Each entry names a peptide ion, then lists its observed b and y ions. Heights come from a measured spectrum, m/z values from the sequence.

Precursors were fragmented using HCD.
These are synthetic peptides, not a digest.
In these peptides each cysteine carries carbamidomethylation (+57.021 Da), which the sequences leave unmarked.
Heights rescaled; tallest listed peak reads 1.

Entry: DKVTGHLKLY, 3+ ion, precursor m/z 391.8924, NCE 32
182.081 1.000 "y1"
244.129 0.240 "b2"
295.165 0.210 "y2"
319.666 0.070 "b6²⁺"
337.205 0.360 "y5²⁺"
343.198 0.170 "b3"
365.716 0.230 "y6²⁺"
376.208 0.020 "b7²⁺"
416.240 0.420 "y7²⁺"
423.260 0.210 "y3"
440.256 0.060 "b8²⁺"
465.774 0.210 "y8²⁺"
496.798 0.020 "b9²⁺"
501.267 0.080 "b5"
529.821 0.010 "y9²⁺"
536.344 0.160 "y4"
638.326 0.080 "b6"
673.403 0.050 "y5"
730.425 0.080 "y6"
751.410 0.050 "b7"
831.472 0.080 "y7"

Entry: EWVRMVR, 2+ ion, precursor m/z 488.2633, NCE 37
175.119 1.000 "y1"
274.187 0.162 "y2"
281.168 0.061 "y4²⁺"
286.153 0.030 "b4²⁺"
316.129 0.141 "b2"
330.702 0.121 "y5²⁺"
405.228 0.384 "y3"
423.742 0.576 "y6²⁺"
571.299 0.182 "b4"
702.339 0.141 "b5"
801.408 0.141 "b6"

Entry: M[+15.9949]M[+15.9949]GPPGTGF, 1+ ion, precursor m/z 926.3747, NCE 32
295.078 0.160 "b2"
324.155 0.020 "y3"
352.100 0.080 "b3"
449.152 0.030 "b4"
478.230 0.250 "y5"
575.282 1.000 "y6"
603.227 0.040 "b6"
632.304 0.320 "y7"
704.274 0.050 "b7"
761.296 0.030 "b8"
779.339 0.100 "y8"

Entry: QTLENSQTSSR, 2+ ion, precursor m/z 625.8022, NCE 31
175.119 0.210 "y1"
230.114 0.250 "b2"
262.151 0.090 "y2"
343.198 0.050 "b3"
349.183 0.240 "y3"
450.231 0.390 "y4"
578.289 0.360 "y5"
665.321 0.520 "y6"
779.364 1.000 "y7"
908.407 0.610 "y8"
1021.491 0.860 "y9"
1122.539 0.190 "y10"

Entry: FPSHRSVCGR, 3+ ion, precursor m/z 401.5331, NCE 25
245.128 0.030 "b2"
367.690 0.030 "y6²⁺"
392.171 0.010 "y3"
436.219 0.100 "y7²⁺"
479.735 0.720 "y8²⁺"
528.262 1.000 "y9²⁺"
578.271 0.020 "y5"

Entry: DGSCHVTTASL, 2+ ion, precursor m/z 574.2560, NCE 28
110.071 0.020 "imm(H)"
132.102 0.430 "y1"
173.056 0.030 "b2"
219.134 1.000 "y2"
260.088 0.020 "b3"
290.171 0.050 "y3"
391.219 0.020 "y4"
429.674 0.040 "b8²⁺"
465.193 0.070 "b9²⁺"
492.266 0.020 "y5"
508.709 0.080 "b10²⁺"
557.177 0.110 "b5"
656.246 0.250 "b6"
757.293 0.190 "b7"
858.341 0.140 "b8"
929.378 0.320 "b9"
1016.410 0.170 "b10"

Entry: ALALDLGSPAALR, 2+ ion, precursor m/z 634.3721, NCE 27
175.119 0.030 "y1"
185.128 0.390 "b2"
256.166 0.610 "b3"
288.203 0.030 "y2"
359.240 0.020 "y3"
369.250 0.100 "b4"
484.277 0.310 "b5"
506.793 0.030 "y10²⁺"
527.330 0.300 "y5"
542.311 0.040 "y11²⁺"
597.361 0.100 "b6"
598.854 0.010 "y12²⁺"
614.362 0.210 "y6"
654.382 0.040 "b7"
671.383 1.000 "y7"
741.414 0.030 "b8"
784.468 0.360 "y8"
899.495 0.680 "y9"
1012.579 0.210 "y10"
1083.616 0.170 "y11"

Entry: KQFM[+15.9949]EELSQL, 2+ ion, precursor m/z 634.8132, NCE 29
132.102 0.250 "y1"
257.161 0.060 "b2"
260.160 0.330 "y2"
340.657 0.030 "b5²⁺"
347.193 0.220 "y3"
404.229 0.110 "b3"
405.179 0.330 "b6²⁺"
460.277 0.020 "y4"
461.721 0.100 "b7²⁺"
505.237 0.210 "b8²⁺"
551.265 0.120 "b4"
569.266 0.050 "b9²⁺"
680.307 0.220 "b5"
809.350 1.000 "b6"
922.434 0.940 "b7"
1009.466 0.450 "b8"
1137.525 0.210 "b9"

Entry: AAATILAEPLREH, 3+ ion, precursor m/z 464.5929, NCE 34
143.081 0.610 "b2"
156.077 0.130 "y1"
214.119 0.110 "b3"
285.119 0.020 "y2"
315.166 0.060 "b4"
326.182 0.350 "y5²⁺"
390.704 0.030 "y6²⁺"
426.222 0.090 "y7²⁺"
428.250 0.020 "b5"
441.220 0.070 "y3"
482.764 0.170 "y8²⁺"
539.306 0.040 "y9²⁺"
554.305 0.060 "y4"
589.830 0.010 "y10²⁺"
625.349 0.030 "y11²⁺"
651.357 1.000 "y5"
780.400 0.300 "y6"
851.437 0.650 "y7"
964.521 0.350 "y8"
1077.605 0.040 "y9"